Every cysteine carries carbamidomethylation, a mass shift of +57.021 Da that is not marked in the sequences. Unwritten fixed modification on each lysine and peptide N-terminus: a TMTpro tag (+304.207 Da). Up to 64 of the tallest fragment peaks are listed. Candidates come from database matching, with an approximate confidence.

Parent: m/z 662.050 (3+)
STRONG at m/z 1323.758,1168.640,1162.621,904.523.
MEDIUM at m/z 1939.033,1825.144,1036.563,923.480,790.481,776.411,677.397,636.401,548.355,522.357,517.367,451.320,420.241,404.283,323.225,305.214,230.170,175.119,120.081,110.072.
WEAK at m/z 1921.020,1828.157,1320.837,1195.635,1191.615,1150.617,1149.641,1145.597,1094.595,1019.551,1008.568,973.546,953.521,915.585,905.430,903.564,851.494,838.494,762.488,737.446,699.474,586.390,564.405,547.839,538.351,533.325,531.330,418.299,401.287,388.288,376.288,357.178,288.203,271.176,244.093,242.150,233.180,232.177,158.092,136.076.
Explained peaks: 305.214 tag ion | 376.288 a1 | 404.283 b1 | 451.320 y1 | 517.367 b2 | 522.357 y2 | 636.401 y3 | 677.397 b3 | 737.446 y4 | 762.488 a4 | 790.481 b4 | 838.494 y5 | 903.564 b5 | 953.521 y6
Suggested sequence: VLCIIQDTTNAK (0.99)
Mods: only the fixed ones; Intensity explained: 17%; Bonds covered: 11 of 11; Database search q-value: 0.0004; Source protein: Ubiquitin carboxyl-terminal hydrolase 47 (USP47, A0A9F2WHV4); Species: Python bivittatus; Observed mass: 1983.128 Da

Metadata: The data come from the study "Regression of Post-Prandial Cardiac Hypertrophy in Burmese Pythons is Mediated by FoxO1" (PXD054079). organism=Python bivittatus. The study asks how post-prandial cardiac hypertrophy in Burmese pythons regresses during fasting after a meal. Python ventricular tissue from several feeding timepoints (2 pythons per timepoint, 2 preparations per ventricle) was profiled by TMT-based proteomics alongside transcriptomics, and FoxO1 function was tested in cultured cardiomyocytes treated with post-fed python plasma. Experimental condition: material: heart ventricle tissue; mixed: pooled feeding timepoints (TMT multiplex). Enzyme: trypsin. Acquisition was done on Q Exactive HF-X. Note that fragments of known charge are reported as if singly charged.